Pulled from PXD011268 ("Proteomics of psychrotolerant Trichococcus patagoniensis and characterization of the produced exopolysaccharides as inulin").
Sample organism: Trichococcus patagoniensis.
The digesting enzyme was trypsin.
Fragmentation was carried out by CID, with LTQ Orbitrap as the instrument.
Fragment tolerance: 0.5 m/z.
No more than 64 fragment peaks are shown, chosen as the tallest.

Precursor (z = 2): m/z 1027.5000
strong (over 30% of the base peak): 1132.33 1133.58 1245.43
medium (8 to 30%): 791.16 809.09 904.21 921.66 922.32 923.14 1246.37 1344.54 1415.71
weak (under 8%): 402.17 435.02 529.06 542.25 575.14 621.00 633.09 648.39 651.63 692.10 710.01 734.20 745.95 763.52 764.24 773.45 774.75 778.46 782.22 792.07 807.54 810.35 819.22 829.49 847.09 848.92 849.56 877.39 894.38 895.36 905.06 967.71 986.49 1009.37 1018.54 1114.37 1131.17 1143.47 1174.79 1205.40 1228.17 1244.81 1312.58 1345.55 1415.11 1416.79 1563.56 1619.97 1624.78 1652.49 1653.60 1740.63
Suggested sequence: MMGDGFAVIPADGNIYSPAK
How sure: fairly high
Monoisotopic mass: 2052.9649 Da
Precursor mass error: +10.0 ppm
Intensity explained: 70%
Cleavages seen: 7 of 19
Source protein: PTS system glucose-specific IIA component (C8U37_105127, A0A2T5IN44)
Residues: 44-63
Fragment matches: {"b6-H2O": 621.00, "b7": 710.01, "b8-H2O": 791.16, "b8-H2O M+1": 792.07, "b8": 809.09, "y16++": 810.35, "a9": 894.38, "b9-H2O": 904.21, "b9-H2O M+1": 905.06, "b9": 922.32, "b9 M+1": 923.14, "y11-H2O": 1114.37, "y11": 1132.33, "b12": 1205.40, "y12": 1245.43, "y12 M+1": 1246.37, "y13": 1344.54, "y13 M+1": 1345.55, "y14": 1415.71, "y14 M+1": 1416.79, "b16": 1652.49, "b16 M+1": 1653.60}